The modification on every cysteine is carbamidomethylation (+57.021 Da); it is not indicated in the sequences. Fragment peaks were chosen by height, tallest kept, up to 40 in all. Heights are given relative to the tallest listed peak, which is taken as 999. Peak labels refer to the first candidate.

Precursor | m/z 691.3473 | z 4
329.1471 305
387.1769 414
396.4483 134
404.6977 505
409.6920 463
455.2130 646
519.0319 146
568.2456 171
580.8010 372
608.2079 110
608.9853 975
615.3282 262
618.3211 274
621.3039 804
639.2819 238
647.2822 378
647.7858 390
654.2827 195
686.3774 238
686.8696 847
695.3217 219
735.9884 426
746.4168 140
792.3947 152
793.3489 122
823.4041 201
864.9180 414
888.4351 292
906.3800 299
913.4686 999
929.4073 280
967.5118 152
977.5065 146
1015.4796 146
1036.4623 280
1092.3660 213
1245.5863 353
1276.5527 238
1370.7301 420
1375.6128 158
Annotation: 618.3211: y5+, 746.4168: y6+, 580.8010: y10++, 1370.7301: y12+, 608.9853: y16+++, 621.3039: b5+, 647.2822: b10++, 1276.5527: b10-NH3+, 1375.6128: b11-NH3+, 455.2130: int PEEV, 647.7858: b10++ iso1
Proposed sequence: QQQVHWMPEEVPLGEDLKDWAVK
Match confidence: 90%
Alternative assignments: none
Modified residues: none
Molecular formula: C125H188N32O37S
Error: +2.4 ppm
Intensity explained: 35%
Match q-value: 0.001
Source protein: Ribonucleoside-diphosphate reductase subunit beta (CCNA_00261, A0A0H3C4U9)
Taxon: Caulobacter vibrioides
Order not shown by the fragments: Q1-H5, W6-M7, P8-E10, P12-L13, G14-L17, D19-K23

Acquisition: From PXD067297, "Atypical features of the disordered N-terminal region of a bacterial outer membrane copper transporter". Organism: Caulobacter vibrioides NA1000. Sample details: strain: NA1000; medium: PYE. Digestion was done with trypsin. Acquisition instrument: timsTOF Pro.